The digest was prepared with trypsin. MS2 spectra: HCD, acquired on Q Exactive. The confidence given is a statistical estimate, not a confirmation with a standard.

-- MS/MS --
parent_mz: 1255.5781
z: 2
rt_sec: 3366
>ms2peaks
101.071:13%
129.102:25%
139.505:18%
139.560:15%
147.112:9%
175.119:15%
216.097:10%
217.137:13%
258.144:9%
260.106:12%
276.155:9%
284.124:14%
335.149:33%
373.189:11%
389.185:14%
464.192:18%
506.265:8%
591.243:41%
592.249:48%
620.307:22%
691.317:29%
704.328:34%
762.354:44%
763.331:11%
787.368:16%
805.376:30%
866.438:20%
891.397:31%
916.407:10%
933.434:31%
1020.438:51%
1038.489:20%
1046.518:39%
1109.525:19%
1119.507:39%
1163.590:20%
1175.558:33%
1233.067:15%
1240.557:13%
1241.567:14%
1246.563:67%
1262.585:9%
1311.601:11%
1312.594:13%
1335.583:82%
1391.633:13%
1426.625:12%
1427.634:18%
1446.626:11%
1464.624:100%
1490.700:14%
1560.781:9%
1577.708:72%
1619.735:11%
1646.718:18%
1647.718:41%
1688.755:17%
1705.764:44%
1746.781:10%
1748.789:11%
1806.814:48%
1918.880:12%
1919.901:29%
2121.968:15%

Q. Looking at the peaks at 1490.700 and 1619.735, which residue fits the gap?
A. The peaks are 129.035 apart, matching glutamate (E) with residue mass 129.043.

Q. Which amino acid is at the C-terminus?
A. Arginine [R].

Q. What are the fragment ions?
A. Q immonium = 101.071 | y1+ = 175.119 | y2+ = 335.149 | b3+ = 389.185 | y3+ = 464.192 | b5+ = 591.243 | y4+ = 592.249 | y5+ = 691.317 | b6+ = 704.328 | y6+ = 762.354 | b7-H2O+ = 787.368 | b7+ = 805.376 | y7+ = 891.397 | b8-NH3+ = 916.407 | b8+ = 933.434 | y8+ = 1020.438 | b9+ = 1046.518 | y9+ = 1119.507 | b10+ = 1175.558 | parent-H2O++ = 1246.563 | b11+ = 1262.585 | y11+ = 1335.583 | b12+ = 1391.633 | y12-H2O+ = 1446.626 | y12+ = 1464.624 | b13+ = 1490.700 | y13+ = 1577.708 | b14+ = 1619.735 | y14+ = 1705.764 | b15+ = 1748.789 | y15+ = 1806.814 | b17+ = 1918.880 | y16+ = 1919.901 | y18+ = 2121.968

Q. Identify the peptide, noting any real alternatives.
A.
* KMESDLTQLQ(+0.98)SEVEEAVQEC(+57.02)R (almost certain)

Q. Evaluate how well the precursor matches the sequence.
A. Calc. m/z 1255.5729, error +4.1 ppm.